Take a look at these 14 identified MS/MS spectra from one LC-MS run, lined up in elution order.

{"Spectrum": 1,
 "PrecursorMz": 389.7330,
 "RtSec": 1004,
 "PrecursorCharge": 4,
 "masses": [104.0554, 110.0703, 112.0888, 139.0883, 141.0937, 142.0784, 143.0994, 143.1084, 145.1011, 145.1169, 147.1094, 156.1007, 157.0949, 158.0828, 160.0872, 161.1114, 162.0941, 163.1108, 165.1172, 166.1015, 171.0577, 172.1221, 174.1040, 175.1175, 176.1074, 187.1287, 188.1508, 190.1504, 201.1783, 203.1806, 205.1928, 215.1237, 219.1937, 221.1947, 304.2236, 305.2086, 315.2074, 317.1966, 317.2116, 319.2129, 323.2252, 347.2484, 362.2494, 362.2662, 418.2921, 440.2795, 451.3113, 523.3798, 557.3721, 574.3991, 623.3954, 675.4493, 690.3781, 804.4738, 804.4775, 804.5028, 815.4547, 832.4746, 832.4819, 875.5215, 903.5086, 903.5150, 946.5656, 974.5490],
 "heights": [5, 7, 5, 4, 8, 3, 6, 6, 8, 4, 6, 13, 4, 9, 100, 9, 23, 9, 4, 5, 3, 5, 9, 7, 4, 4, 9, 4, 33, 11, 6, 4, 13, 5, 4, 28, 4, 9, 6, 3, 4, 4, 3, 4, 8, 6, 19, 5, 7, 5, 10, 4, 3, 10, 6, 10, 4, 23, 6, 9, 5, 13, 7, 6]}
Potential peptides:
#1 [+304.2054]-LREEAAMK[+304.2054] (prob. 0.90)
Explained intensity: 20%
Backbone bonds with an ion: 6 of 7
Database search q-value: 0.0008
Protein's organism: Mus musculus
Neutral mass: 1554.903 Da
Peak labels: immonium M at 104.0554, intact tag at 305.2086, b1 at 418.2921, y1 at 451.3113, b2-NH3 at 557.3721, b2 at 574.3991, a3 at 675.4493, a4 at 804.4775, b4-NH3 at 815.4547, b4 at 832.4819, a5 at 875.5215, b5 at 903.5150, b6 at 974.5490

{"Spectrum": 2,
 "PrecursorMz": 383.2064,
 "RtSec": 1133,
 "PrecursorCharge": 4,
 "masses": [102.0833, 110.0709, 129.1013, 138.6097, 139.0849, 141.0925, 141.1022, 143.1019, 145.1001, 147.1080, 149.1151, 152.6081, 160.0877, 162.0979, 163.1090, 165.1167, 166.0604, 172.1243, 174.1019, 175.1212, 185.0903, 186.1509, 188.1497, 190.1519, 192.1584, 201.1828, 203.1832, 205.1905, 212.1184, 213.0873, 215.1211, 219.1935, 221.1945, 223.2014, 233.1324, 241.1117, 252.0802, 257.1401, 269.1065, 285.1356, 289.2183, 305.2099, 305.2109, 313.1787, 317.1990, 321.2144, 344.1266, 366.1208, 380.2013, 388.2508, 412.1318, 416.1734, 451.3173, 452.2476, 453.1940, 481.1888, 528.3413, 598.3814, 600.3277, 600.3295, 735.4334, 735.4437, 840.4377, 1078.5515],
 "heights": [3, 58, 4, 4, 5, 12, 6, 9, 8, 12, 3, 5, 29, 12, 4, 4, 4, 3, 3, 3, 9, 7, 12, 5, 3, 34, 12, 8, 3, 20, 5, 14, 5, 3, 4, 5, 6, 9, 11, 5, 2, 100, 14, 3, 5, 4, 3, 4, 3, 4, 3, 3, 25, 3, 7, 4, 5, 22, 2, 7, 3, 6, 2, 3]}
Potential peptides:
#1 [+304.2054]-M[+15.9949]PDMHFK[+304.2054] (prob. 0.95)
Explained intensity: 22%
Backbone bonds with an ion: 4 of 6
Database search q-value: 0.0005
Protein's organism: Mus musculus
Neutral mass: 1528.796 Da
Peak labels: immonium H at 110.0709, intact tag at 305.2109, y1 at 451.3173, b1 at 452.2476, y2 at 598.3814, b3-CH4SO at 600.3277, y3 at 735.4437

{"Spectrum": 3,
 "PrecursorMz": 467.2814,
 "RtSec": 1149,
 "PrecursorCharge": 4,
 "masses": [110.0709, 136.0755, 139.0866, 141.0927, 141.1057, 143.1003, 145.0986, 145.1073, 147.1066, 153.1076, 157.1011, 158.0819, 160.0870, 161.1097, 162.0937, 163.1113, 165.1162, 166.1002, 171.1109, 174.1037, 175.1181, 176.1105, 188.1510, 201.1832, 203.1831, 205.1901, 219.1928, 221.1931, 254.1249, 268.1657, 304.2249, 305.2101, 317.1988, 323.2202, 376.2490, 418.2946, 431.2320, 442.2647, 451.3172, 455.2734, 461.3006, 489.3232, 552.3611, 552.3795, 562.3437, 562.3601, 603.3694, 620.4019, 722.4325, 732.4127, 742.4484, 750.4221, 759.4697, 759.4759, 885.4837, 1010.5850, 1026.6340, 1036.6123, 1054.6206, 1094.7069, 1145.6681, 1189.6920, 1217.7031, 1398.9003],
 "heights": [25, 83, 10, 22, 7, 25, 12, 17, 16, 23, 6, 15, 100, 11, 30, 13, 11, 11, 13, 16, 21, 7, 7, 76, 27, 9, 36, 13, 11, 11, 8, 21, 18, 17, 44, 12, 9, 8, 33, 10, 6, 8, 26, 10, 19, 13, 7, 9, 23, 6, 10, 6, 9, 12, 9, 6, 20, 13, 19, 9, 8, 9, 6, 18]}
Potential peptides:
#1 [+304.2054]-ALNRPPTYPTK[+304.2054] (prob. 0.99)
Explained intensity: 27%
Backbone bonds with an ion: 8 of 10
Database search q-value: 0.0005
Protein's organism: Mus musculus
Neutral mass: 1865.096 Da
Peak labels: immonium Y at 136.0755, intact tag at 305.2101, b1 at 376.2490, y1 at 451.3172, y2 at 552.3611, b3 at 603.3694, b4-NH3 at 742.4484, b4 at 759.4759, y6 at 1010.5850, a7 at 1026.6340, b7-H2O at 1036.6123, b7 at 1054.6206, a8 at 1189.6920, b8 at 1217.7031

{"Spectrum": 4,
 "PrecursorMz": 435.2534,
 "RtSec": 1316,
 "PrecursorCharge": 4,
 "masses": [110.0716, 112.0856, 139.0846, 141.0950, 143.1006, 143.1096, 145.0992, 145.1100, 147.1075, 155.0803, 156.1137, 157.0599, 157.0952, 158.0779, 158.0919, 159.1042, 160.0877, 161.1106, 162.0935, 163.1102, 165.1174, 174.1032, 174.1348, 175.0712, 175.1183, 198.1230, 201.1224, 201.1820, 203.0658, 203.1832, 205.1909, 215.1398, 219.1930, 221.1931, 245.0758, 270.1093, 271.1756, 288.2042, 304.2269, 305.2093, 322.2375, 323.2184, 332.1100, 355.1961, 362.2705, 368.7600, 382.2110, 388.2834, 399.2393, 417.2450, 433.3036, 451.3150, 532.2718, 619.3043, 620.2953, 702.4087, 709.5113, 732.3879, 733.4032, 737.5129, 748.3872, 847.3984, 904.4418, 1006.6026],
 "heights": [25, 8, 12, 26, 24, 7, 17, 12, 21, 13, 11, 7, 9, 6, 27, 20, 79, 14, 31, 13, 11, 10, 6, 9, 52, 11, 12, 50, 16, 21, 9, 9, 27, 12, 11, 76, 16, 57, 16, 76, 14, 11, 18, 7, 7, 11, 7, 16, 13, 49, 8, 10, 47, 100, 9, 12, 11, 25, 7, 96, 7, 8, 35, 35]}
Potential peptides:
#1 [+304.2054]-K[+304.2054]PGDLSDELR (prob. 0.99)
Explained intensity: 43%
Backbone bonds with an ion: 8 of 9
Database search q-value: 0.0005
Protein's organism: Mus musculus
Neutral mass: 1736.984 Da
Peak labels: immonium R-NH3 at 112.0856, y1-NH3 at 158.0919, y1 at 175.1183, PGD internal at 270.1093, y2-NH3 at 271.1756, y2 at 288.2042, SDE internal at 332.1100, y3-H2O at 399.2393, y3 at 417.2450, y4 at 532.2718, y5 at 619.3043, a1 at 709.5113, y6 at 732.3879, b1 at 737.5129, y8 at 904.4418

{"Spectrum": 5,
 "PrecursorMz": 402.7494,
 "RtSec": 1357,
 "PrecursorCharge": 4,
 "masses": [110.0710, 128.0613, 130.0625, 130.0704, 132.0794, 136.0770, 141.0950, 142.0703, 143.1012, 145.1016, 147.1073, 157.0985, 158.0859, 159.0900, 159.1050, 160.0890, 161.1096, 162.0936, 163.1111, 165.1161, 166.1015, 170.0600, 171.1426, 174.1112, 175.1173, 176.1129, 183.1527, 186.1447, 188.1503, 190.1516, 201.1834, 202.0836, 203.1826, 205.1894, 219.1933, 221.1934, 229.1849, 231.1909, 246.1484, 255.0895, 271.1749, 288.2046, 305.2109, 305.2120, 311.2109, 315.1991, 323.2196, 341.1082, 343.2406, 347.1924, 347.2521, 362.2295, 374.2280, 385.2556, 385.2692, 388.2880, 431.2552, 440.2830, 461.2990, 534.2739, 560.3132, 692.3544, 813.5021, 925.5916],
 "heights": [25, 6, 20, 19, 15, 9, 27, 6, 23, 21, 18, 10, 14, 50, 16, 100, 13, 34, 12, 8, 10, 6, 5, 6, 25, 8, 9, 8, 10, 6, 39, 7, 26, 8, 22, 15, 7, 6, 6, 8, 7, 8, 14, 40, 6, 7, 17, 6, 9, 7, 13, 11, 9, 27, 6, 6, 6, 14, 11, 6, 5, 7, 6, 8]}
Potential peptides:
#1 [+304.2054]-WSNVK[+304.2054]PIR (prob. 0.90)
Explained intensity: 18%
Backbone bonds with an ion: 4 of 7
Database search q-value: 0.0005
Protein's organism: Mus musculus
Neutral mass: 1606.968 Da
Peak labels: immonium W at 159.0900, y1 at 175.1173, y2-NH3 at 271.1749, y2 at 288.2046, intact tag at 305.2120, y3 at 385.2556, b2-H2O at 560.3132, b3 at 692.3544

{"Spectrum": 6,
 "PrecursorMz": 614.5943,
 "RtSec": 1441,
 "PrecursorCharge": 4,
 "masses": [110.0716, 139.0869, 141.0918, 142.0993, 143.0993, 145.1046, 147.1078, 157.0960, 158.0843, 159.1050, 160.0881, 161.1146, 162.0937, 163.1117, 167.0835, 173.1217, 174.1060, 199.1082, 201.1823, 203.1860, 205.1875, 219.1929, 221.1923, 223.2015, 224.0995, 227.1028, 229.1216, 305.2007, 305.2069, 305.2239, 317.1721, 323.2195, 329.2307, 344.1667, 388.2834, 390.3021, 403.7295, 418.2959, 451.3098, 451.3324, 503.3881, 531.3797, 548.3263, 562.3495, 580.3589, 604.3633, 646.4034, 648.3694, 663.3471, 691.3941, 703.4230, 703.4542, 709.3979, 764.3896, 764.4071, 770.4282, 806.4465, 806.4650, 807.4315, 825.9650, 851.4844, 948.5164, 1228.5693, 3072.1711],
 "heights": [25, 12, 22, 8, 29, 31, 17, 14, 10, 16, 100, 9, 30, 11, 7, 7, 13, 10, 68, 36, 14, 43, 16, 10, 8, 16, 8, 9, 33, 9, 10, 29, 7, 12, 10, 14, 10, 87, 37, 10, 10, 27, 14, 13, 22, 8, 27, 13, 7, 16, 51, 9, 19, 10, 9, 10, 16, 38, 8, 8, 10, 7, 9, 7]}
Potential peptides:
#1 [+304.2054]-LLNGPSTDK[+304.2054]DPEEK[+304.2054] (prob. 0.90)
Explained intensity: 24%
Backbone bonds with an ion: 6 of 13
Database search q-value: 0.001
Protein's organism: Mus musculus
Neutral mass: 2454.348 Da
Peak labels: a1 at 390.3021, y4^2+ at 403.7295, b1 at 418.2959, y1 at 451.3098, a2 at 503.3881, b2 at 531.3797, y2-H2O at 562.3495, y2 at 580.3589, y3-H2O at 691.3941, y3 at 709.3979, TDK[+304.2054]D internal at 764.4071, y4 at 806.4650

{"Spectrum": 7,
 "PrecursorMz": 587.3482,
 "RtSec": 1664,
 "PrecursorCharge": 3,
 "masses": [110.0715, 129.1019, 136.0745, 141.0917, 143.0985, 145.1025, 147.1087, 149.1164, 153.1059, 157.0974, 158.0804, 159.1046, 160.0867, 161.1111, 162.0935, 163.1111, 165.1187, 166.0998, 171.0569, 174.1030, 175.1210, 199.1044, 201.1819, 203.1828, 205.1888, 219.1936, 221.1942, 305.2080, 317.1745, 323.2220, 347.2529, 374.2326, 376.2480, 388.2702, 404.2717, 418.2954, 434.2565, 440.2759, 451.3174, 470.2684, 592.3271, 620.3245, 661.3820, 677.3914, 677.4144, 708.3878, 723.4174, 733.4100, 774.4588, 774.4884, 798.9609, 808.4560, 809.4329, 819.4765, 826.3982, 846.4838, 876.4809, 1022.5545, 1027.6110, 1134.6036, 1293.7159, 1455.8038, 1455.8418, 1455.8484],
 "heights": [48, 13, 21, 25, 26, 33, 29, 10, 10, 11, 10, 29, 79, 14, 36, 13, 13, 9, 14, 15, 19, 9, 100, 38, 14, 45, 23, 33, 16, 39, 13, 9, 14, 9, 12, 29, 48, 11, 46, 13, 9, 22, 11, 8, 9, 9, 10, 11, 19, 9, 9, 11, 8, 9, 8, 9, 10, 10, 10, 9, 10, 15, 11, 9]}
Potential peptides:
#1 [+304.2054]-EWIPRPPEK[+304.2054] (prob. 0.90)
Explained intensity: 16%
Backbone bonds with an ion: 6 of 8
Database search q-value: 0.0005
Protein's organism: Mus musculus
Neutral mass: 1759.023 Da
Peak labels: intact tag at 305.2080, b1 at 434.2565, y1 at 451.3174, a2 at 592.3271, b2 at 620.3245, y3 at 677.4144, b3 at 733.4100, y4 at 774.4588, y6 at 1027.6110

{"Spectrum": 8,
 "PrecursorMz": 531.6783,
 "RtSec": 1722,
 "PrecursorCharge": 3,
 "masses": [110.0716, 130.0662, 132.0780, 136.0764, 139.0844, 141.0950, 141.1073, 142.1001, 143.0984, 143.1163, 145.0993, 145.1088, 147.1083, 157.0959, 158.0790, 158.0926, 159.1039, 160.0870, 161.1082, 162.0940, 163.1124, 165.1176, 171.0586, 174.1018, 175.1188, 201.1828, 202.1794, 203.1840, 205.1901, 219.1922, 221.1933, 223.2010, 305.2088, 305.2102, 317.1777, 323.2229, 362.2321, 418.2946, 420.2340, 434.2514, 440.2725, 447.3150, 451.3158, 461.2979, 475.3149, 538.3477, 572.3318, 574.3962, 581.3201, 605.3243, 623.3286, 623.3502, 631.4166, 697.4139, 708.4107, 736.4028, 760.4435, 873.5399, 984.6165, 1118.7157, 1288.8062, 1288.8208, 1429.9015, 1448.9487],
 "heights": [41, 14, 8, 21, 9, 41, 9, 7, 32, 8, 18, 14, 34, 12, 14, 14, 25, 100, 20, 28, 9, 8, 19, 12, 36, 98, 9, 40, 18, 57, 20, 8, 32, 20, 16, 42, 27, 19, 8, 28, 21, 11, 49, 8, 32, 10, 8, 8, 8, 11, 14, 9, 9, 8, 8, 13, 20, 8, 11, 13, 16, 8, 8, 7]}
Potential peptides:
#1 [+304.2054]-GLVGEIIK[+304.2054]R (prob. 0.90)
Explained intensity: 15%
Backbone bonds with an ion: 7 of 8
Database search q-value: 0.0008
Neutral mass: 1592.013 Da
Peak labels: y1-NH3 at 158.0926, y1 at 175.1188, intact tag at 305.2102, b1 at 362.2321, a2 at 447.3150, b2 at 475.3149, b3 at 574.3962, b4 at 631.4166, b5 at 760.4435, b6 at 873.5399, y7 at 1118.7157

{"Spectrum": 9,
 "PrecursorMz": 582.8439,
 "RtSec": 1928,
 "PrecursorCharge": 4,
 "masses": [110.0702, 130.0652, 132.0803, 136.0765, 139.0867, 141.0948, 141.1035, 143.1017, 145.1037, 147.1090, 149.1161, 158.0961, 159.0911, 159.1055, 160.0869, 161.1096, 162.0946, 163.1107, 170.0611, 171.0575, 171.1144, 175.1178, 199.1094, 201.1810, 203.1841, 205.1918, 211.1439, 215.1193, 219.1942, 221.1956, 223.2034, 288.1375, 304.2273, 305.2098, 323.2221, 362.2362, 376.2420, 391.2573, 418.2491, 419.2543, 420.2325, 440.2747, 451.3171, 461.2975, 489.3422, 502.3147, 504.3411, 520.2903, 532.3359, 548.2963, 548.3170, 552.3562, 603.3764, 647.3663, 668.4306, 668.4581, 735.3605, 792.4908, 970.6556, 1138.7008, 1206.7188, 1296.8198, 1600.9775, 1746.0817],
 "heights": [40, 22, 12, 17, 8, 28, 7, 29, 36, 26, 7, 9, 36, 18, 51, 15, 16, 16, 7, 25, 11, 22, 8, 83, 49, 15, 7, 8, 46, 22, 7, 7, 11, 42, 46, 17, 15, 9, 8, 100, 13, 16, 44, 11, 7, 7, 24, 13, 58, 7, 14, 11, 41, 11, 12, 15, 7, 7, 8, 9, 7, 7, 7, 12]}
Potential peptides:
#1 [+304.2054]-NLAPTWEELSK[+304.2054]K[+304.2054] (prob. 0.90)
Explained intensity: 27%
Backbone bonds with an ion: 5 of 11
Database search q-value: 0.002
Protein's organism: Mus musculus
Neutral mass: 2327.346 Da
Peak labels: immonium W at 159.0911, intact tag at 305.2098, a1 at 391.2573, b1 at 419.2543, y1 at 451.3171, a2 at 504.3411, b2 at 532.3359, b3 at 603.3764, y3 at 970.6556

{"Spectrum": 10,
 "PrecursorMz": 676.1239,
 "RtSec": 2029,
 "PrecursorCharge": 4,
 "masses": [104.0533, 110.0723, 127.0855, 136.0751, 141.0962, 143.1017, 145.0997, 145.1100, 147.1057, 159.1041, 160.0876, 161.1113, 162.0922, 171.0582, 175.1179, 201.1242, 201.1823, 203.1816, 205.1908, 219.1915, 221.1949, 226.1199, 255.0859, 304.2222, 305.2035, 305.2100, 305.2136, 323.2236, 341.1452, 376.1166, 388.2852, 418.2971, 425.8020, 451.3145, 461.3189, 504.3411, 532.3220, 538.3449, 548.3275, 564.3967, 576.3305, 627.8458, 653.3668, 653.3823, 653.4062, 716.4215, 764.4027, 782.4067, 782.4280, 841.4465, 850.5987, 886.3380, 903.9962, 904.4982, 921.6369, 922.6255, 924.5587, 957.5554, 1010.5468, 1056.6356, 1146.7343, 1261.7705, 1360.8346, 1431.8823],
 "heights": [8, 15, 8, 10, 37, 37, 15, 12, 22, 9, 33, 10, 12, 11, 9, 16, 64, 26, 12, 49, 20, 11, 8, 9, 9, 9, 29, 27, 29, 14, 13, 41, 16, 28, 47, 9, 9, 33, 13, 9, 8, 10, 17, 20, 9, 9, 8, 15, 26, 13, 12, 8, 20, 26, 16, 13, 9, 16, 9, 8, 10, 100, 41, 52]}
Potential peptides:
#1 [+304.2054]-IK[+304.2054]APQDVAMEDLEDK[+304.2054]S (prob. 0.99)
Explained intensity: 43%
Backbone bonds with an ion: 12 of 15
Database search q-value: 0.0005
Protein's organism: Mus musculus
Neutral mass: 2700.466 Da
Peak labels: immonium M at 104.0533, intact tag at 305.2136, PQD internal at 341.1452, MED internal at 376.1166, b1 at 418.2971, b2^2+ at 425.8020, b3^2+ at 461.3189, y2 at 538.3449, y3 at 653.3823, y4-H2O at 764.4027, y4 at 782.4280, b2 at 850.5987, b11^2+ at 903.9962, b11^2+ iso1 at 904.4982, b3 at 921.6369, y6 at 1010.5468, b5 at 1146.7343, b6 at 1261.7705, b7 at 1360.8346, b8 at 1431.8823

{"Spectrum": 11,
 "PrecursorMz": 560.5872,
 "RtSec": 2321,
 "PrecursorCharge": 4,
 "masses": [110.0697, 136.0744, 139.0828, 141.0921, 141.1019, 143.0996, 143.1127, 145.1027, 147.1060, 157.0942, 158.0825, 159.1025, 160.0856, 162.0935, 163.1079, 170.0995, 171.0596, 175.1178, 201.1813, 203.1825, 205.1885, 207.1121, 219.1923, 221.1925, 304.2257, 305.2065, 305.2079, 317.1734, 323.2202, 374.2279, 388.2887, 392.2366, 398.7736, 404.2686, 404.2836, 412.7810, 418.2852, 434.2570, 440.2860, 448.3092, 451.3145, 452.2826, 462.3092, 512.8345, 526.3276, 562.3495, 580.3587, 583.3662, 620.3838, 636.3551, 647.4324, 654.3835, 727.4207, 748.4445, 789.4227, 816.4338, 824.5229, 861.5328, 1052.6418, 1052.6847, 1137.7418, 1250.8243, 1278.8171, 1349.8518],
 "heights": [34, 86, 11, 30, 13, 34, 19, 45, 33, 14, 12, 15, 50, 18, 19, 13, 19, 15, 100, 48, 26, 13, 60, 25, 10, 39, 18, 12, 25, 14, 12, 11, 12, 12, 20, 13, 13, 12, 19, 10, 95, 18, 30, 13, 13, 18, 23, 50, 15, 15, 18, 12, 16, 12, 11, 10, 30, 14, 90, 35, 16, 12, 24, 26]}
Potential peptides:
#1 [+304.2054]-SK[+304.2054]VELIAYFEK[+304.2054] (prob. 0.99)
Explained intensity: 35%
Backbone bonds with an ion: 10 of 10
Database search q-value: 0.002
Protein's organism: Mus musculus
Neutral mass: 2238.320 Da
Peak labels: immonium Y at 136.0744, intact tag at 305.2079, b1 at 392.2366, b2-NH3^2+ at 404.2686, b2^2+ at 412.7810, y1 at 451.3145, b3^2+ at 462.3092, y2-H2O at 562.3495, y2 at 580.3587, b5^2+ at 583.3662, y3 at 727.4207, b8-NH3^2+ at 748.4445, b2 at 824.5229, b4 at 1052.6418, a6 at 1250.8243, b6 at 1278.8171, b7 at 1349.8518

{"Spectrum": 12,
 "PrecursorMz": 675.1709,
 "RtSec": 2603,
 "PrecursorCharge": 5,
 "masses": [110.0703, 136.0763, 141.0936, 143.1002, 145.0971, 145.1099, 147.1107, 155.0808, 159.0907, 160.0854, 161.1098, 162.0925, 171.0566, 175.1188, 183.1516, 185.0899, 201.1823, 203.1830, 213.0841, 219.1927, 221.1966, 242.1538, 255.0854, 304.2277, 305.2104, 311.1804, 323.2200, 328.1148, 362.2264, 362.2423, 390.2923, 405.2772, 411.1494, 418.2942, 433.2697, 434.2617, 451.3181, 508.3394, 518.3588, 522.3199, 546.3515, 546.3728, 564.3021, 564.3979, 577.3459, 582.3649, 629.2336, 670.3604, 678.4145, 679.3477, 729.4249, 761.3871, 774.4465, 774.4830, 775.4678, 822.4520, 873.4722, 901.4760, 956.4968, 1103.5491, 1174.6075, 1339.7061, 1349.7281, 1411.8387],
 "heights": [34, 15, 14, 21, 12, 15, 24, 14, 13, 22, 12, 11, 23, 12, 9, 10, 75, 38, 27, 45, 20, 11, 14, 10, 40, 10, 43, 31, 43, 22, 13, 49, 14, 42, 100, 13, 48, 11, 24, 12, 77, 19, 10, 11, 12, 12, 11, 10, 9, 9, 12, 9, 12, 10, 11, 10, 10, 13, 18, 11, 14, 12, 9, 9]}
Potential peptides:
#1 [+304.2054]-GALPDDTEALQSLIDTHK[+304.2054]EFMK[+304.2054] (prob. 0.90)
Explained intensity: 35%
Backbone bonds with an ion: 8 of 21
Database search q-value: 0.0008
Protein's organism: Mus musculus
Neutral mass: 3370.818 Da
Peak labels: immonium H at 110.0703, intact tag at 305.2104, PDD internal at 328.1148, a2 at 405.2772, b2 at 433.2697, y1 at 451.3181, a3 at 518.3588, b3 at 546.3515, y2 at 582.3649, y3 at 729.4249, y8^2+ at 822.4520, b6 at 873.4722, b7-H2O at 956.4968, b8 at 1103.5491

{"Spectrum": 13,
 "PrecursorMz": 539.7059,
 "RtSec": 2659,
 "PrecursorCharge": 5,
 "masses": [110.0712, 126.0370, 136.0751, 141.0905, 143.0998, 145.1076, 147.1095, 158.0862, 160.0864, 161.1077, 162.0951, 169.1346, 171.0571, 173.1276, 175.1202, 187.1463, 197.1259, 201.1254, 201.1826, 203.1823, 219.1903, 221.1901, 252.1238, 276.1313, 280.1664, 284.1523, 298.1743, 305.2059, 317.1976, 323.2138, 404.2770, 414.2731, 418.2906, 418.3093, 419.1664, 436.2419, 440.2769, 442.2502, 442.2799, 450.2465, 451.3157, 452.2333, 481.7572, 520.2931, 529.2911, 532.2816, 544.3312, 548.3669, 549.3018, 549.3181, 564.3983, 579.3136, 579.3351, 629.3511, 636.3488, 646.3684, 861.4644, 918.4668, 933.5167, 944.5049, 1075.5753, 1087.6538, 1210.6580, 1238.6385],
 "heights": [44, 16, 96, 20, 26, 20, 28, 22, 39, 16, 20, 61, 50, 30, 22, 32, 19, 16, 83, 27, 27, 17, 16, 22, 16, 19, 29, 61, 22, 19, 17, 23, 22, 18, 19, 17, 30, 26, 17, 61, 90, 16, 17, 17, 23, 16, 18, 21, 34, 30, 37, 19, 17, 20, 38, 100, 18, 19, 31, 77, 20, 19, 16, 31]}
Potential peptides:
#1 [+304.2054]-HHGPQTLYLPVTLSSIPVFQR (prob. 0.99)
Explained intensity: 40%
Backbone bonds with an ion: 12 of 20
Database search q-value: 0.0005
Protein's organism: Mus musculus
Neutral mass: 2693.493 Da
Peak labels: immonium H at 110.0712, immonium Y at 136.0751, y1 at 175.1202, PVT-H2O internal at 280.1664, PVT internal at 298.1743, a1 at 414.2731, b1 at 442.2799, y3 at 450.2465, b6^2+ at 481.7572, b7-H2O^2+ at 529.2911, y4-NH3 at 532.2816, y4 at 549.3181, b2 at 579.3351, y5-NH3 at 629.3511, b3 at 636.3488, y5 at 646.3684, b5 at 861.4644, y8 at 933.5167, b6-H2O at 944.5049, b7 at 1075.5753, a8 at 1210.6580, b8 at 1238.6385

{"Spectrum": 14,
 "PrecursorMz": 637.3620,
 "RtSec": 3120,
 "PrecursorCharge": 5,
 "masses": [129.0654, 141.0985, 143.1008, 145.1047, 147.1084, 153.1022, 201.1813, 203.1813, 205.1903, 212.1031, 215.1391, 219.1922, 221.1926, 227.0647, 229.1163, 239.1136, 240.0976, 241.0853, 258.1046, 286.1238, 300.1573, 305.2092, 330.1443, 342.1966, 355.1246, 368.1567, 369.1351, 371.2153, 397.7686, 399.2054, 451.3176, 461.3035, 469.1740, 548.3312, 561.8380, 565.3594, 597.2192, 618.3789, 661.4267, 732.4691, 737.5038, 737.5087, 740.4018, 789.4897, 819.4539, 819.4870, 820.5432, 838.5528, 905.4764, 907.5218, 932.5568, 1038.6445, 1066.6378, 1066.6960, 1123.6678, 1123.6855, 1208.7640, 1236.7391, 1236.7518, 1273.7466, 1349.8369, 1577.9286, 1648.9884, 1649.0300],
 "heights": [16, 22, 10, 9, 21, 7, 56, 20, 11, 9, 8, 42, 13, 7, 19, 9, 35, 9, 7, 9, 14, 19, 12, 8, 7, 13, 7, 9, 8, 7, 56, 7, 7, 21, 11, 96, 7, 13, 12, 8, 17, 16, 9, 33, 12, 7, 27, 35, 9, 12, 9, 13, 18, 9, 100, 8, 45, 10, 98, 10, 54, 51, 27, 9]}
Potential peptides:
#1 [+304.2054]-K[+304.2054]TPMGIILDALEQQEDNINK[+304.2054] (prob. 0.99)
Explained intensity: 61%
Backbone bonds with an ion: 11 of 19
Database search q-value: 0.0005
Protein's organism: Mus musculus
Neutral mass: 3181.774 Da
Peak labels: LD internal at 229.1163, EQ-H2O internal at 240.0976, EQ internal at 258.1046, intact tag at 305.2092, TPM internal at 330.1443, PMGI internal at 399.2054, y1 at 451.3176, y2-NH3 at 548.3312, y2 at 565.3594, y3-NH3 at 661.4267, b1 at 737.5087, b9^2+ at 789.4897, b2-H2O at 820.5432, b2 at 838.5528, y5 at 907.5218, b4 at 1066.6378, b5 at 1123.6678, a6 at 1208.7640, b6 at 1236.7518, b7 at 1349.8369, b9 at 1577.9286, b10 at 1648.9884

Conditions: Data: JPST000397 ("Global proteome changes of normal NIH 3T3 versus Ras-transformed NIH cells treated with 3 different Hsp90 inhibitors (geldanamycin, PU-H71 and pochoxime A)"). Species of origin: Mus musculus. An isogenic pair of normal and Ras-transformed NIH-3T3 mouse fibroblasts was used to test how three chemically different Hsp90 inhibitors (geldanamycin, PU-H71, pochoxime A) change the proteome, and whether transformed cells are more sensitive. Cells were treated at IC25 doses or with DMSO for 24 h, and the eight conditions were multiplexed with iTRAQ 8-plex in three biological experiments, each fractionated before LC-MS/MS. Recorded for this sample: material: cultured fibroblast cells; time: 24 h treatment; medium: DMEM with 10% fetal bovine serum; mixed in run: normal NIH-3T3 and Ras-transformed NIH-3T3 cells treated with vehicle (DMSO), geldanamycin, PU-H71 or pochoxime A. Peptides were generated by digestion with trypsin. MS used: TripleTOF 5600.